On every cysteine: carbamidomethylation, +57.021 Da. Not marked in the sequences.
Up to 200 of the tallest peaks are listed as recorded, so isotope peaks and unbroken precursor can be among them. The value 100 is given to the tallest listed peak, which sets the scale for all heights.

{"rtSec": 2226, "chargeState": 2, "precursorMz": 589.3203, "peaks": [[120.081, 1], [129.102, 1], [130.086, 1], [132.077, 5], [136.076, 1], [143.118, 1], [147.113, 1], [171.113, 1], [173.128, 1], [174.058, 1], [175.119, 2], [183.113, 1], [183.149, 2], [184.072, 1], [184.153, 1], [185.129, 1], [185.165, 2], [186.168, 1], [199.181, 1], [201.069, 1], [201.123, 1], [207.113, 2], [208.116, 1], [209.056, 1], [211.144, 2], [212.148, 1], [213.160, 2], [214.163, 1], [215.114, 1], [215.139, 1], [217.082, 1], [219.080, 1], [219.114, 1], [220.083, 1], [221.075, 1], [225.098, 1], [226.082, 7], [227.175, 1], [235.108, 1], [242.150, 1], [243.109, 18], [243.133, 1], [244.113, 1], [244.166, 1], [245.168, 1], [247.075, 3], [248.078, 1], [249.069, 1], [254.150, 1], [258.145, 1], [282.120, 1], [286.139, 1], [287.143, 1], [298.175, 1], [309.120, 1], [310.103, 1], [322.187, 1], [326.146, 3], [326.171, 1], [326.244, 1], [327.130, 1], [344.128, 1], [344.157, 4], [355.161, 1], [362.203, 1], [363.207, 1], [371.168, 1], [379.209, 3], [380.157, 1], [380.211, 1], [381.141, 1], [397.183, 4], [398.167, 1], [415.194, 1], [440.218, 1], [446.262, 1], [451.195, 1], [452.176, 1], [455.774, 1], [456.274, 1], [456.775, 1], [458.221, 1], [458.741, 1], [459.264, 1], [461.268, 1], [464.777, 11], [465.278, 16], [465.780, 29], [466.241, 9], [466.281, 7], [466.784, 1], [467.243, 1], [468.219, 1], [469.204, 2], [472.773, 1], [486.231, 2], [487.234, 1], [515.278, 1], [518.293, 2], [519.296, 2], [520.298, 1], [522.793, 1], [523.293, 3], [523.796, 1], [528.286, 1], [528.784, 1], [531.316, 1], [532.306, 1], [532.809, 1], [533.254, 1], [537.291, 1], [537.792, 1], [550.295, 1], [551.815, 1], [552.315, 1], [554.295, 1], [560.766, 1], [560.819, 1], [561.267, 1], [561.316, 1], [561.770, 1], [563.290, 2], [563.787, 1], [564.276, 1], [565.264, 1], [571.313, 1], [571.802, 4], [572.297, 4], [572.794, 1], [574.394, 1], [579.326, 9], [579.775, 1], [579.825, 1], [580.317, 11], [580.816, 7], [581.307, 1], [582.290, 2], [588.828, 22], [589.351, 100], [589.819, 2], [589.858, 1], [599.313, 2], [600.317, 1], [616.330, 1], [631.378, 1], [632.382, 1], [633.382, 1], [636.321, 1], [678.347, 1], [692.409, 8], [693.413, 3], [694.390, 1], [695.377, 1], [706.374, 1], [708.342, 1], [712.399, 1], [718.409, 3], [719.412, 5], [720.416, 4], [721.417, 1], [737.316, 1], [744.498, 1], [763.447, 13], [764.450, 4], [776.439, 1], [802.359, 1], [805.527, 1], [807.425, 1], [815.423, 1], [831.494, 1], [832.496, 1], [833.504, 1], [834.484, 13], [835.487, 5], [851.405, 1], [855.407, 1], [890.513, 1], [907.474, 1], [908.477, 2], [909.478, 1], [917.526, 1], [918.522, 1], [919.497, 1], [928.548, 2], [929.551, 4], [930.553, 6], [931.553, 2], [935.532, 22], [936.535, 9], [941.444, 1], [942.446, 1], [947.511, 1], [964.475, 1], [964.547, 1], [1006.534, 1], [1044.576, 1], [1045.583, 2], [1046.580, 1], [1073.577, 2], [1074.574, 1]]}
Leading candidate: NQTAALISGFR, 99%
Modified residues: none
Chemical formula: C51H84N16O16
Calculated mass: 1176.6251 Da
Mass error: +0.8 ppm
Cleavages seen: 9 of 10
Peak annotations: 175.119 [y1], 322.187 [y2], 379.209 [y3], 466.241 [y4], 579.326 [y5], 692.409 [y6], 763.447 [y7], 834.484 [y8], 935.532 [y9], 243.109 [b2], 344.157 [b3], 415.194 [b4], 486.231 [b5], 599.313 [b6], 712.399 [b7], 917.526 [y9-H2O], 459.264 [y9-H2O²⁺], 1045.583 [y10-H2O], 523.293 [y10-H2O²⁺], 225.098 [b2-H2O], 226.082 [b2-NH3], 326.146 [b3-H2O], 327.130 [b3-NH3], 397.183 [b4-H2O], 398.167 [b4-NH3], 468.219 [b5-H2O], 469.204 [b5-NH3], 581.307 [b6-H2O], 582.290 [b6-NH3], 694.390 [b7-H2O], 695.377 [b7-NH3], 215.114 [a2], 580.317 [prec-H2O²⁺], 173.128 [internal IS-CO], 183.113 [internal IS-H2O], 185.129 [internal AL], 199.181 [internal LI-CO], 201.123 [internal IS], 227.175 [internal LI], 258.145 [internal ISG], 120.081 [imm(F)], 244.113 [b2 M+1], 380.211 [y3 M+1], 467.243 [y4 M+1], 487.234 [b5 M+1], 523.796 [y10-H2O²⁺ M+1], 580.816 [prec-H2O²⁺ M+1], 600.317 [b6 M+1], 693.413 [y6 M+1], 764.450 [y7 M+1], 835.487 [y8 M+1], 918.522 [y9-H2O M+1], 936.535 [y9 M+1], 1046.580 [y10-H2O M+1]
Likely interfering peptide: MDPLSLGVSQK (2+, m/z 587.81): 147.113 [y1], 247.075 [b2], 344.128 [b3], 362.203 [y3], 461.268 [y4], 518.293 [y5], 631.378 [y6], 718.409 [y7], 831.494 [y8], 928.548 [y9]

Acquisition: Sample conditions: run type: standard. Fragment ions were generated by HCD. The sample consists of synthetic peptides.